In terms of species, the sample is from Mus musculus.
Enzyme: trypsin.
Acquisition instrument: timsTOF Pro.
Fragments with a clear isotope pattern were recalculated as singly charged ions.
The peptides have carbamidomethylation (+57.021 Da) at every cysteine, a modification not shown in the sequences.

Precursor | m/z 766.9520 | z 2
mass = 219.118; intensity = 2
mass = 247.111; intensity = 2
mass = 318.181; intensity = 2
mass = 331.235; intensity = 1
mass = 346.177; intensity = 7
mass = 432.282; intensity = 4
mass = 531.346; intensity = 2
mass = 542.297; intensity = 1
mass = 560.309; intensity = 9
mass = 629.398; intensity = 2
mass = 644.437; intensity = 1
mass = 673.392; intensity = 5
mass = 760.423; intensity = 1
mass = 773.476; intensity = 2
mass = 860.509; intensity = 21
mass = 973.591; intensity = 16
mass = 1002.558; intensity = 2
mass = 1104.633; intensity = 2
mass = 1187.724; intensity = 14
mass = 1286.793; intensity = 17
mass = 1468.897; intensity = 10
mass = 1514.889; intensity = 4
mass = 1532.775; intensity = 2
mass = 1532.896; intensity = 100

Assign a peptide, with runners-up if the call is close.
M[Oxidation]VVK[hydroxyisobutyryl]LSEIVTLAK
ID confidence: 90%
Other candidates: none

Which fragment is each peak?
{"y(3)+ +LAK": 331.24, "y(4)+ +T": 432.28, "y(5)+ +V": 531.35, "y(6)+ +I": 644.44, "y(7)+ +E": 773.48, "y(8)+ +S": 860.51, "y(9)+ +L": 973.59, "y(10)+ +K[hydroxyisobutyryl]": 1187.72, "y(11)+ +V": 1286.79, "b(2)+ +M[Oxidation]V": 247.11, "b(3)+ +V": 346.18, "b(4)+ +K[hydroxyisobutyryl]": 560.31, "b(5)+ +L": 673.39, "b(6)+ +S": 760.42, "b(8)+ +EI": 1002.56, "b(4)-H2O+": 542.30, "a(2)+": 219.12, "a(3)+": 318.18, "precursor+": 1532.90}

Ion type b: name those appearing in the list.
b2, b3, b4, b5, b6 and b8.

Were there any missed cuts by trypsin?
Zero missed sites.

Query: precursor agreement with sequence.
A theoretical m/z of 766.9520 puts the error at 0.0 ppm.

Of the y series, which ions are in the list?
y3, y4, y5, y6, y7, y8, y9, y10 and y11.